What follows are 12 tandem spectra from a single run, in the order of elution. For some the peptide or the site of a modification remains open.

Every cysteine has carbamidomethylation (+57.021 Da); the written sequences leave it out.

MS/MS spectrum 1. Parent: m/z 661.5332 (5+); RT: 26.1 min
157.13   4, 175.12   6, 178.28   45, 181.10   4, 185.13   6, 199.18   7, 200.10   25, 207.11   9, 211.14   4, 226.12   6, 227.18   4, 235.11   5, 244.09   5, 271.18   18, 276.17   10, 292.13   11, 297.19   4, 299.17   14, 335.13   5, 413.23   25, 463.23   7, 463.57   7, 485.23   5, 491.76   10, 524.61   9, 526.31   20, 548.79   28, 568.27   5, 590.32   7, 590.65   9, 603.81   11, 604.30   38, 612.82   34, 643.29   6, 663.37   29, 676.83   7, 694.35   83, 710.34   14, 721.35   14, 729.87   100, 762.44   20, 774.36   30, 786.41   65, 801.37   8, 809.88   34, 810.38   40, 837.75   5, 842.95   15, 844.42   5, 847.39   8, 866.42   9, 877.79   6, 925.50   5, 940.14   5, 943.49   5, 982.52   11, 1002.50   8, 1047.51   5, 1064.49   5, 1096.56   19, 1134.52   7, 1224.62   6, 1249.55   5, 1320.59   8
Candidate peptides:
  PGAVGEGMIFKDTDEALLAYQNGYVHLHTR picked at isotope +1 (confidence 80%)
Marked peaks: 157.13 (int(AL-CO)); 175.12 (y1); 185.13 (int(AL)); 199.18 (int(LL-CO)); 207.11 (int(AY-CO)); 226.12 (b3); 227.18 (int(LL)); 235.11 (int(AY)); 244.09 (int(GEG)); 276.17 (y2); 292.13 (int(YQ)); 335.13 (int(NGY)); 413.23 (y3); 463.23 (y11³⁺); 463.57 (y11³⁺ M+1); 491.76 (y8²⁺); 524.61 (y13³⁺); 526.31 (y4); 548.79 (y9²⁺); 568.27 (b7); 603.81 (y10-H2O²⁺); 604.30 (y10-NH3²⁺); 612.82 (y10²⁺); 663.37 (y5); 694.35 (y11²⁺); 721.35 (y12-NH3²⁺); 729.87 (y12²⁺); 762.44 (y6); 774.36 (b15²⁺); 786.41 (y13²⁺); 809.88 (b16²⁺); 810.38 (b16²⁺ M+1); 842.95 (y14²⁺); 866.42 (b17²⁺); 925.50 (y7); 982.52 (y8); 1096.56 (y9); 1224.62 (y10)

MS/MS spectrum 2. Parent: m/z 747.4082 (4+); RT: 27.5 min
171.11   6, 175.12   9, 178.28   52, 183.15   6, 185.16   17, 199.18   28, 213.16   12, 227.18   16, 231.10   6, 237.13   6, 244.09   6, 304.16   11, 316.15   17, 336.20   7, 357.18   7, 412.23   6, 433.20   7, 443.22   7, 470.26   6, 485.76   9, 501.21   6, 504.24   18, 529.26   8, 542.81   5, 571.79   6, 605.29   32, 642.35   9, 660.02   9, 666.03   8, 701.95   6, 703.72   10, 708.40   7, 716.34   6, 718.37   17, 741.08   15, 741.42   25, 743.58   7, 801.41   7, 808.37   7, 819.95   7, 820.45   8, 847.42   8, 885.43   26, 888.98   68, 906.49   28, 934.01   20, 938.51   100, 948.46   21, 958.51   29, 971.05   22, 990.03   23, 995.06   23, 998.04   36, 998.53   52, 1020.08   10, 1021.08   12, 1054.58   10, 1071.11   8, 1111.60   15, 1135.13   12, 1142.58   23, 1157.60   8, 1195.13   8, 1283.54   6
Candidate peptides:
  EIDFRGLSQVFQTLQILLVSHYSHR (confidence 90%)
Modified residues: none | Cleavages seen: 6 of 24
Marked peaks: 175.12 (y1); 443.22 (y7²⁺); 885.43 (y7); 938.51 (b16²⁺); 971.05 (y16²⁺); 995.06 (b17²⁺); 998.53 (y8); 1111.60 (y9); 1135.13 (y19²⁺)

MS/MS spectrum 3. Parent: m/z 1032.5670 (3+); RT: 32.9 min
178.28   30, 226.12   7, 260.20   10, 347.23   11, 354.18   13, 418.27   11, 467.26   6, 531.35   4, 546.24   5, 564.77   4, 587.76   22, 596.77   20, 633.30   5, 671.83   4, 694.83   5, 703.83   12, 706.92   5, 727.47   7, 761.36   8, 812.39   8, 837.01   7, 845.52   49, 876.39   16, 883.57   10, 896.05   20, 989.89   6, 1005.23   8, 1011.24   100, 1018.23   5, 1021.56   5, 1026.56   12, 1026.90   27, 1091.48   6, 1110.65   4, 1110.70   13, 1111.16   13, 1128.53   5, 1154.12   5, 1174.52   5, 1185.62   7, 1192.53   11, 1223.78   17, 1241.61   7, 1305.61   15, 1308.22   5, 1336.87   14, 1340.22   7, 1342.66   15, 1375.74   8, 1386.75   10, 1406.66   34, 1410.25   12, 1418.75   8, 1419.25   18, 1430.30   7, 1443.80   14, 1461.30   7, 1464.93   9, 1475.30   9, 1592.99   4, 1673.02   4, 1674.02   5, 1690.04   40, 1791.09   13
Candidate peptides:
  ERM[+15.9949]SIQDTNTITPQQLINIRPVIASIK (confidence 99%)
Modified residues: oxidation on M3 | Cleavages seen: 19 of 26
Marked peaks: 226.12 (int(PQ)); 260.20 (y2); 347.23 (y3); 354.18 (int(PQQ)); 418.27 (y4); 467.26 (int(PQQL)); 531.35 (y5); 546.24 (b9²⁺); 587.76 (b10-H2O²⁺); 596.77 (b10²⁺); 633.30 (b5); 694.83 (b12-H2O²⁺); 703.83 (b12²⁺); 727.47 (y7); 761.36 (b6); 812.39 (b7-CH4SO); 837.01 (y15-NH3²⁺); 845.52 (y15²⁺); 876.39 (b7); 883.57 (y8); 896.05 (y16²⁺); 1011.24 (precursor-CH4SO³⁺); 1026.56 (precursor-H2O³⁺); 1026.90 (precursor-NH3³⁺); 1091.48 (b9); 1110.65 (y20²⁺); 1110.70 (y10); 1128.53 (b10-CH4SO); 1174.52 (b10-H2O); 1192.53 (b10); 1223.78 (y11); 1241.61 (b11-CH4SO); 1305.61 (b11); 1336.87 (y12); 1342.66 (b12-CH4SO); 1406.66 (b12); 1410.25 (b25-NH3²⁺); 1418.75 (b25²⁺); 1419.25 (b25²⁺ M+1); 1464.93 (y13); 1475.30 (b26²⁺); 1592.99 (y14); 1673.02 (y15-NH3); 1674.02 (y15-NH3 M+1); 1690.04 (y15); 1791.09 (y16)

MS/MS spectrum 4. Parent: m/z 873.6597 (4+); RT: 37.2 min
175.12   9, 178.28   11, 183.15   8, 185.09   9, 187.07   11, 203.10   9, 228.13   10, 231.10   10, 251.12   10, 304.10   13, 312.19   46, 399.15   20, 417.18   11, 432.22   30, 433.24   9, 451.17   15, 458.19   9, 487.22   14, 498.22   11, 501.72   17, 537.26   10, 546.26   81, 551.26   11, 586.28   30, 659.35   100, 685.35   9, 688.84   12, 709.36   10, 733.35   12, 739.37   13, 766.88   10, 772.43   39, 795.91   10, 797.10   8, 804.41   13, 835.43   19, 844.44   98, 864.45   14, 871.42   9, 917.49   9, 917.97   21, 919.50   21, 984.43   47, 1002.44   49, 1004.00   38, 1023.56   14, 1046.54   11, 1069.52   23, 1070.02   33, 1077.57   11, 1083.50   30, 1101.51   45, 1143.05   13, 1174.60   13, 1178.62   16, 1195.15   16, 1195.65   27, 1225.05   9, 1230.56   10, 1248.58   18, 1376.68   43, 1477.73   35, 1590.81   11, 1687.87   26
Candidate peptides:
  ETGELKEQEVFMGDFPLM[+15.9949]TESGTFIINGAER (confidence 50%)
  ETGELKEQEVFM[+15.9949]GDFPLMTESGTFIINGAER (confidence 40%)
Marked peaks (top candidate): 175.12 (y1); 203.10 (a2); 231.10 (b2); 304.10 (int(MGD)); 399.15 (b4-H2O); 417.18 (int(GDFP)); 432.22 (y4); 451.17 (int(FMGD)); 546.26 (y5); 659.35 (y6); 688.84 (y13-H2O²⁺); 772.43 (y7); 919.50 (y8); 1069.52 (y20-CH4SO²⁺); 1070.02 (y20-CH4SO²⁺ M+1); 1077.57 (y10); 1101.51 (y20²⁺); 1376.68 (y13-H2O); 1477.73 (y14-CH4SO); 1590.81 (y15-CH4SO); 1687.87 (y16-CH4SO)

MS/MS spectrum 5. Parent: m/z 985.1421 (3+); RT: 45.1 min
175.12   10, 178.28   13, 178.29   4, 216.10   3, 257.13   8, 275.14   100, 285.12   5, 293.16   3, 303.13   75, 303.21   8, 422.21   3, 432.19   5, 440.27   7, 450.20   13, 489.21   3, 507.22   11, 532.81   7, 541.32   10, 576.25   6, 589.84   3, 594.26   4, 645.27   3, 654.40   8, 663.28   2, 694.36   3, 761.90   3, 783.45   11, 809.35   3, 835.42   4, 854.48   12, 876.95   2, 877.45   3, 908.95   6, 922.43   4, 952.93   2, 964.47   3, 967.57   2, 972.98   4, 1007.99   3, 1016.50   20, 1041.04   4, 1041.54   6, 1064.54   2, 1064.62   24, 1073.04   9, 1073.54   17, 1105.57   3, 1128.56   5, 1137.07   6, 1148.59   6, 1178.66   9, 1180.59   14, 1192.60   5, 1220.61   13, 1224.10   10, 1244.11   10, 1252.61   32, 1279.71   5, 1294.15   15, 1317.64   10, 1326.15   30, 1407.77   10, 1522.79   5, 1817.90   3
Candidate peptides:
  EFFESSQLSQFMDQANPLAELTHKR (confidence 90%)
Modified residues: none | Cleavages seen: 10 of 24
Marked peaks: 175.12 (y1); 303.21 (y2); 440.27 (y3); 532.81 (y9²⁺); 541.32 (y4); 589.84 (y10²⁺); 654.40 (y5); 783.45 (y6); 854.48 (y7); 876.95 (y15-H2O²⁺); 877.45 (y15-H2O²⁺ M+1); 967.57 (y8); 1041.04 (y18-H2O²⁺); 1041.54 (y18-H2O²⁺ M+1); 1064.62 (y9); 1148.59 (y20-H2O²⁺); 1178.66 (y10)

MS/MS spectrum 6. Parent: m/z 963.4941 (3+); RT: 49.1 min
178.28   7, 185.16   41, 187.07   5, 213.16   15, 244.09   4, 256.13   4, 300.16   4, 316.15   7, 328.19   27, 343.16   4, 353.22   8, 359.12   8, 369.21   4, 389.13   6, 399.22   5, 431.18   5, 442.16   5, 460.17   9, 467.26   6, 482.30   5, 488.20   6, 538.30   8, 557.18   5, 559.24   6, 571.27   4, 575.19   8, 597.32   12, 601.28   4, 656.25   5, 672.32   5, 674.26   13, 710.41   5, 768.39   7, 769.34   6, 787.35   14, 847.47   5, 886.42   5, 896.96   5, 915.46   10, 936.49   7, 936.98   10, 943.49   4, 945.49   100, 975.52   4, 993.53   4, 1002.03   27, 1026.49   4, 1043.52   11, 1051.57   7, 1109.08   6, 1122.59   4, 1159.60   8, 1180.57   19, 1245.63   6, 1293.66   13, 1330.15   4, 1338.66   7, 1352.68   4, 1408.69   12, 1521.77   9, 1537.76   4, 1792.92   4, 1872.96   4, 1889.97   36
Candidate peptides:
  NLEITMISDYLDISLSADFEKTIEK (confidence 60%)
  AIEQETNLNMDDLIQSGMLGLVTARR (confidence 15%)
Marked peaks (top candidate): 1180.57 (b10); 1293.66 (b11); 1408.69 (b12); 1521.77 (b13)

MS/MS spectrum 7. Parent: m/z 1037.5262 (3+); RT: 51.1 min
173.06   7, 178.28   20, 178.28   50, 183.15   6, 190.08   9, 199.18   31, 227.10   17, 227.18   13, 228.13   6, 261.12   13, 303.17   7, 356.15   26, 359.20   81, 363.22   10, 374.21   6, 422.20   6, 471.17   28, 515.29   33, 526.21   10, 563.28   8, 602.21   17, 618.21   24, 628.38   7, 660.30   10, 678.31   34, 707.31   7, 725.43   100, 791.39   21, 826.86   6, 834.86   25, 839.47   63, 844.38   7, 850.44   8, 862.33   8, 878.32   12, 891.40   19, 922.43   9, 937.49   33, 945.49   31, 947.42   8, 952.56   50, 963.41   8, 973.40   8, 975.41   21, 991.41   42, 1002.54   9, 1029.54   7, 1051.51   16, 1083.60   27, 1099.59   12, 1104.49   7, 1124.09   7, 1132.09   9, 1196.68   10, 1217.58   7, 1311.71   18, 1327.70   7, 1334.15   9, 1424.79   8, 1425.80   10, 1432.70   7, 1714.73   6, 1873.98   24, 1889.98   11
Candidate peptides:
  LVPEEDM[+15.9949]PYLPDGTPIDIM[+15.9949]LNPLGVPSR (confidence 40%)
  LVPEEDM[+15.9949]PYLP[+15.9949]DGTPIDIMLNPLGVPSR (confidence 15%)
  LVPEEDM[+15.9949]PYLPDGTP[+15.9949]IDIMLNPLGVPSR (confidence 15%)
  LVPEEDM[+15.9949]P[+15.9949]YLPDGTPIDIMLNPLGVPSR (confidence 10%)
Marked peaks (top candidate): 356.15 (int(PEE)); 359.20 (y3); 363.22 (y7²⁺); 374.21 (int(PYL)); 471.17 (int(PEED)); 515.29 (y5); 618.21 (int(PEEDM[+15.9949])); 628.38 (y6); 725.43 (y7); 839.47 (y8); 945.49 (y18-H2O²⁺); 952.56 (y9); 1099.59 (y10); 1132.09 (y21-H2O²⁺); 1327.70 (y12); 1889.98 (y18-H2O)

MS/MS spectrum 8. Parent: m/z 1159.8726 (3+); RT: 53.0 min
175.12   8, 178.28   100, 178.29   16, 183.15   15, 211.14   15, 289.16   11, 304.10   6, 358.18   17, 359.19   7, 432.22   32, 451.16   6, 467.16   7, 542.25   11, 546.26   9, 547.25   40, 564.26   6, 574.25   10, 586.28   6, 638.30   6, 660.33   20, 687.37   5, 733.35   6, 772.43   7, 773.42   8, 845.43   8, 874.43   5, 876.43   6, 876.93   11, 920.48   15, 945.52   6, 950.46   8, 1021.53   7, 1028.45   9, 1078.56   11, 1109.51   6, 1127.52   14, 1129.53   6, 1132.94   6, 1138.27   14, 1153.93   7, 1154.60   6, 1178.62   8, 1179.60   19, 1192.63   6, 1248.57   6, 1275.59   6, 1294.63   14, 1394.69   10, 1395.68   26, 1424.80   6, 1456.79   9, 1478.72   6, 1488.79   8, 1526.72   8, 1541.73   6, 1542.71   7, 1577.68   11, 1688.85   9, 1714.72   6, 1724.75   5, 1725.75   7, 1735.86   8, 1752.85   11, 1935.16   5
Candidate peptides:
  ETGEVKEQEVFM[+15.9949]GDFPLMTDTGTFIINGAER (confidence 60%)
  ETGEVKEQEVFMGDFPLM[+15.9949]TDTGTFIINGAER (confidence 30%)
Marked peaks (top candidate): 175.12 (y1); 432.22 (y4); 546.26 (y5); 772.43 (y7); 1178.62 (y11); 1394.69 (y13); 1577.68 (b14-H2O); 1724.75 (b15-H2O); 1725.75 (b15-H2O M+1); 1735.86 (y16)

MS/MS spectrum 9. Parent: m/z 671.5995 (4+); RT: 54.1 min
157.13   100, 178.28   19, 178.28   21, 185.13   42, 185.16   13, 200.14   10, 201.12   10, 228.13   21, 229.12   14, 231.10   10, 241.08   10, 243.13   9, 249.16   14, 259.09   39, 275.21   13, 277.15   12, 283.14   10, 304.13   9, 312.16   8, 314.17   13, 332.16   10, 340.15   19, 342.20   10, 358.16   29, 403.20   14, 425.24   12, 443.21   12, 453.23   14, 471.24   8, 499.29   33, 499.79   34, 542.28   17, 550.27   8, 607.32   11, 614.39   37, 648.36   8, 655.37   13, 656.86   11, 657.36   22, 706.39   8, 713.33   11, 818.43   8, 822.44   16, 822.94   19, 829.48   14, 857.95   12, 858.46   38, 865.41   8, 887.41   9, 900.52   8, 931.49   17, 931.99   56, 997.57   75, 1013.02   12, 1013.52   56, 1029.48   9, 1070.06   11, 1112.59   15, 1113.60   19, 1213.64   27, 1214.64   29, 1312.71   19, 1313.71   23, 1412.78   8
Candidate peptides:
  ALEEVIYFASYVVTDPGNTPLEKK (confidence 90%)
Modified residues: none | Cleavages seen: 9 of 23
Marked peaks: 157.13 (a2); 185.13 (b2); 275.21 (y2); 314.17 (b3); 340.15 (int(EEV-H2O)); 342.20 (int(EVI)); 358.16 (int(EEV)); 443.21 (b4); 471.24 (int(LEEV)); 542.28 (b5); 614.39 (y5); 655.37 (b6); 818.43 (b7); 829.48 (y7)

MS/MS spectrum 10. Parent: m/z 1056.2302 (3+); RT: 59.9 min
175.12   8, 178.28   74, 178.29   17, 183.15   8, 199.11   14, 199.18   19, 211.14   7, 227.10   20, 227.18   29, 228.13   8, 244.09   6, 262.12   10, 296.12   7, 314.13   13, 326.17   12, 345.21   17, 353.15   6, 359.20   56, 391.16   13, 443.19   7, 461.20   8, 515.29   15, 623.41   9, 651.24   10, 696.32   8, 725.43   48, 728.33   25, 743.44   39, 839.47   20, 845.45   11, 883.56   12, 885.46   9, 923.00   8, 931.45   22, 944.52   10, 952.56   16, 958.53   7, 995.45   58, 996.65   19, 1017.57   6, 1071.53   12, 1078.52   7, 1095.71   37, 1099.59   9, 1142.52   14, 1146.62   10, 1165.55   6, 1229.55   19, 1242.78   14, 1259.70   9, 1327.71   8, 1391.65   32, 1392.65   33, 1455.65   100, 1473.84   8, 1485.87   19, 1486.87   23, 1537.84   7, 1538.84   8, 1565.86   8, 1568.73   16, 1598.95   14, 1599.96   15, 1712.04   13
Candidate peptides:
  LDQLLIVGMYLLIIYMCAYVTLEYQK (confidence 55%)
Marked peaks: 1146.62 (b10); 1259.70 (b11); 1485.87 (b13); 1486.87 (b13 M+1); 1598.95 (b14); 1599.96 (b14 M+1)

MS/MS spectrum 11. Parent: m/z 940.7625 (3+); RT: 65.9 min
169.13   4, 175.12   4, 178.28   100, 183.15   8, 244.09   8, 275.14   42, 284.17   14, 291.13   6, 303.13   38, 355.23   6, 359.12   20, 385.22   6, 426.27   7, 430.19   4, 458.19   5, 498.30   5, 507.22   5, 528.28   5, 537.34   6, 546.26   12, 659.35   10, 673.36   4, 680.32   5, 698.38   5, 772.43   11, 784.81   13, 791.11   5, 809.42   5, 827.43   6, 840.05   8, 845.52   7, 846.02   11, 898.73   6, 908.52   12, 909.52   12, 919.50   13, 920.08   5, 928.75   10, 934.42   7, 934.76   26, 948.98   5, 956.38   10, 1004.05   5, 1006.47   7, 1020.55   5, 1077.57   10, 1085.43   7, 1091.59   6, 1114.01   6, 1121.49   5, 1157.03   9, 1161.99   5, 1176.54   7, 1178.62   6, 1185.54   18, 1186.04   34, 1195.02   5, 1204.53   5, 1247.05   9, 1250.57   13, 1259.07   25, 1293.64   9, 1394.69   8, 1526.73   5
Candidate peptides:
  DQEVFM[+15.9949]GDFPIMTDTGTFIINGAER (confidence 90%)
  DQEVFMGDFPIM[+15.9949]TDTGTFIINGAER (confidence 5%)
Modified residues: oxidation on M6 | Cleavages seen: 12 of 24
Marked peaks (top candidate): 175.12 (y1); 244.09 (b2); 546.26 (y5); 659.35 (y6); 772.43 (y7); 919.50 (y8); 934.76 (precursor-H2O³⁺); 1020.55 (y9); 1077.57 (y10); 1085.43 (b9); 1178.62 (y11); 1293.64 (y12); 1394.69 (y13)

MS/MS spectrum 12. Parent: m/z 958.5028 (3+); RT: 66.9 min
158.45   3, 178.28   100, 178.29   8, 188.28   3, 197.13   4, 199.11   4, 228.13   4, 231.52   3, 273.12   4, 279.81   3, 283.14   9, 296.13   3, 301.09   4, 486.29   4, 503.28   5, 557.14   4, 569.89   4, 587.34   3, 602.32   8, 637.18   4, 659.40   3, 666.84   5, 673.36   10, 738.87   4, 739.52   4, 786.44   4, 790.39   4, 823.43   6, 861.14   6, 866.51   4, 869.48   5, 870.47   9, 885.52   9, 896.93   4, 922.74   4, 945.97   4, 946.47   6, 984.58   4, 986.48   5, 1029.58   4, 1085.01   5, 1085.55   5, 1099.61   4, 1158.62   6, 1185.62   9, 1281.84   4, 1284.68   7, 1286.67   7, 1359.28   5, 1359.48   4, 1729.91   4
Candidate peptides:
  VPTVQEIADHLEIEAEDVVLAQEAVR (confidence 90%)
Modified residues: none | Cleavages seen: 9 of 25
Marked peaks: 197.13 (b2); 602.32 (y5); 666.84 (b12²⁺); 673.36 (y6); 786.44 (y7); 823.43 (b15²⁺); 885.52 (y8); 984.58 (y9); 986.48 (b18-NH3²⁺); 1099.61 (y10)

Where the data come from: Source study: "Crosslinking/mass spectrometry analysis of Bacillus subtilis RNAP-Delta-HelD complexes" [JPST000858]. Sample conditions: organism: Bacillus subtilis; material: purified RNA polymerase complex; genotype: RNAP from helD and rpoE (delta) deletion strain; treatment: none (RNAP alone); extract: SEC-enriched crosslinked peptides; fraction: SEC fraction 5. Protein cleavage by trypsin. Measurements were performed with Orbitrap Fusion Lumos as the instrument.